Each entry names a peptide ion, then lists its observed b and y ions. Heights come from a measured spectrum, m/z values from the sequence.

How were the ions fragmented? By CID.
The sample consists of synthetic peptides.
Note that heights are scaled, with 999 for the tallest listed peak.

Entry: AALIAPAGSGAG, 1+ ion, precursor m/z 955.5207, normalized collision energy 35
880.489  609 <b11>; 813.446  70 <y10>; 809.452  140 <b10>; 752.430  210 <b9>; 700.362  70 <y9>; 665.398  70 <b8>;
608.377  70 <b7>; 587.278  430 <y8>; 537.340  20 <b6>; 516.241  999 <y7>; 440.287  30 <b5>

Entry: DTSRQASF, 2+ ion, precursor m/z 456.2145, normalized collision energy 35
746.343  999 <b7>; 695.347  420 <y6>; 659.311  819 <b6>; 608.315  40 <y5>; 588.274  130 <b5>; 398.701  60 <y7++>;
373.675  310 <b7++>; 348.177  10 <y6++>; 330.159  50 <b6++>; 324.155  70 <y3>; 294.640  10 <b5++>; 253.118  569 <y2>;
217.082  200 <b2>; 166.086  649 <y1>

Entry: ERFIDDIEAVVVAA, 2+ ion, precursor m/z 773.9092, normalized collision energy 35
1386.726  10 <b12>; 1287.658  170 <b11>; 1188.589  230 <b10>; 1089.521  40 <b9>; 1018.484  30 <b8>; 889.441  30 <b7>;
729.385  999 <b13++>; 709.388  60 <y13++>; 693.867  619 <b12++>; 661.330  30 <b5>; 658.377  60 <y7>; 644.333  500 <b11++>;
594.798  210 <b10++>; 546.303  10 <b4>; 545.264  20 <b9++>; 529.334  10 <y6>; 359.229  50 <y4>; 260.160  20 <y3>

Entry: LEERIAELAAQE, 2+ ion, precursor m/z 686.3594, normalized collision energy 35
1224.658  50 <b11>; 1129.585  90 <y10>; 1096.600  539 <b10>; 1025.563  999 <b9>; 1000.542  20 <y9>; 954.525  749 <b8>;
844.441  40 <y8>; 841.441  360 <b7>; 731.357  50 <y7>; 712.399  270 <b6>; 660.320  210 <y6>; 641.362  250 <b5>;
629.817  140 <y11++>; 612.833  909 <b11++>; 565.296  60 <y10++>; 548.803  300 <b10++>; 531.277  210 <y5>; 528.278  60 <b4>;
513.285  420 <b9++>; 500.775  20 <y9++>; 477.766  60 <b8++>; 421.224  20 <b7++>; 418.193  230 <y4>; 372.177  20 <b3>;
356.703  20 <b6++>; 347.156  230 <y3>; 276.119  150 <y2>; 243.134  20 <b2>

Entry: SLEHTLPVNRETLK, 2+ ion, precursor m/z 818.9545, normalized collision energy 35
1490.796  24 <b13>; 1377.712  12 <b12>; 1307.743  12 <y11>; 1276.664  36 <b11>; 1170.684  226 <y10>; 1147.622  24 <b10>;
1069.636  274 <y9>; 991.521  36 <b9>; 956.552  999 <y8>; 877.478  24 <b8>; 859.500  36 <y7>; 778.409  71 <b7>;
775.438  131 <y13++>; 760.431  95 <y6>; 745.902  166 <b13++>; 718.896  119 <y12++>; 689.360  119 <b12++>; 681.357  285 <b6>;
654.375  297 <y11++>; 646.388  119 <y5>; 638.836  71 <b11++>; 585.846  24 <y10++>; 574.315  59 <b10++>; 568.273  202 <b5>;
535.322  24 <y9++>; 496.264  12 <b9++>; 490.287  24 <y4>; 467.225  59 <b4>; 439.243  36 <b8++>; 430.253  36 <y7++>;
361.245  36 <y3>; 260.197  24 <y2>

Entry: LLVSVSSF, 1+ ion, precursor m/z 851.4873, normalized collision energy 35
738.403  20 <y7>; 686.408  999 <b7>; 625.319  330 <y6>; 599.376  380 <b6>; 526.251  420 <y5>; 512.344  649 <b5>;
439.219  100 <y4>; 413.276  280 <b4>; 340.150  100 <y3>; 326.244  60 <b3>; 253.118  60 <y2>

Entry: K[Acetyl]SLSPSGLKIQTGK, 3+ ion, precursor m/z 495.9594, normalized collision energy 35
1028.610  30 <y10>; 931.557  10 <y9>; 844.525  20 <y8>; 812.451  20 <b8>; 699.367  30 <b7>; 674.420  50 <y6>;
670.383  40 <b13++>; 658.383  859 <y13++>; 642.346  10 <b6>; 614.867  999 <y12++>; 591.348  10 <b11++>; 558.325  490 <y11++>;
546.325  110 <y5>; 527.319  10 <b10++>; 514.809  509 <y10++>; 470.777  20 <b9++>; 466.282  30 <y9++>; 458.261  50 <b4>;
433.241  20 <y4>; 422.766  30 <y8++>; 394.255  10 <y7++>; 371.229  100 <b3>; 337.713  20 <y6++>; 305.182  20 <y3>;
258.145  180 <b2>; 229.634  100 <b4++>; 186.118  10 <b3++>

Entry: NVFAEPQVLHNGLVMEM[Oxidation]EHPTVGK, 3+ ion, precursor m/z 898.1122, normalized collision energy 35
1518.806  10 <b14>; 1273.592  30 <y11>; 1245.101  90 <b22++>; 1240.109  599 <y22++>; 1195.567  40 <b21++>; 1174.523  50 <y10>;
1166.575  350 <y21++>; 1135.589  20 <b10>; 1131.056  190 <y20++>; 1096.517  110 <b19++>; 1066.535  999 <y19++>; 1043.483  20 <y9>;
1027.987  20 <b18++>; 998.531  20 <b9>; 953.979  10 <y17++>; 914.440  30 <y8>; 889.948  60 <b16++>; 885.446  20 <b8>;
847.903  20 <y15++>; 825.427  30 <b15++>; 779.374  20 <y14++>; 767.405  40 <y7>; 759.907  20 <b14++>; 722.352  10 <y13++>;
710.373  20 <b13++>; 653.831  20 <b12++>; 638.362  30 <y6>; 637.299  20 <y11++>; 587.765  30 <y10++>; 568.298  10 <b10++>;
561.267  80 <b5>; 501.303  100 <y5>; 457.724  10 <y8++>; 432.224  30 <b4>; 361.187  90 <b3>

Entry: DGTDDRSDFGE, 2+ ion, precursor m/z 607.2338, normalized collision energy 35
1066.407  609 <b10>; 1041.412  31 <y9>; 1009.386  999 <b9>; 940.364  359 <y8>; 862.317  531 <b8>; 825.337  312 <y7>;
747.290  156 <b7>; 710.310  125 <y6>; 660.258  125 <b6>; 554.209  172 <y5>; 549.720  125 <y10++>; 533.707  453 <b10++>;
521.210  297 <y9++>; 505.197  187 <b9++>; 504.157  109 <b5>; 470.686  31 <y8++>; 467.177  62 <y4>; 413.172  16 <y7++>;
389.130  140 <b4>; 374.149  31 <b7++>; 352.150  281 <y3>; 330.633  31 <b6++>; 274.103  78 <b3>; 205.082  328 <y2>

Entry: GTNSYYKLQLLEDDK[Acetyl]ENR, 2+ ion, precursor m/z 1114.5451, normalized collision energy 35
1939.928  100 <b16>; 1868.939  10 <y14>; 1810.886  40 <b15>; 1705.875  160 <y13>; 1640.780  270 <b14>; 1542.812  470 <y12>;
1525.753  480 <b13>; 1414.717  999 <y11>; 1410.726  170 <b12>; 1301.633  729 <y10>; 1281.684  280 <b11>; 1173.575  819 <y9>;
1168.600  310 <b10>; 1086.034  100 <y17++>; 1060.491  949 <y8>; 1055.516  380 <b9>; 1035.510  160 <y16++>; 1027.489  80 <b17++>;
978.489  170 <y15++>; 970.468  30 <b16++>; 947.406  629 <y7>; 934.973  50 <y14++>; 927.457  599 <b8>; 853.441  110 <y13++>;
820.894  50 <b14++>; 818.364  579 <y6>; 814.373  100 <b7>; 771.910  80 <y12++>; 763.380  40 <b13++>; 707.862  10 <y11++>;
705.867  10 <b12++>; 703.337  719 <y5>; 686.278  150 <b6>; 651.320  140 <y10++>; 641.346  60 <b11++>; 588.310  509 <y4>;
584.803  10 <b10++>; 528.261  20 <b9++>; 523.215  40 <b5>; 418.204  60 <y3>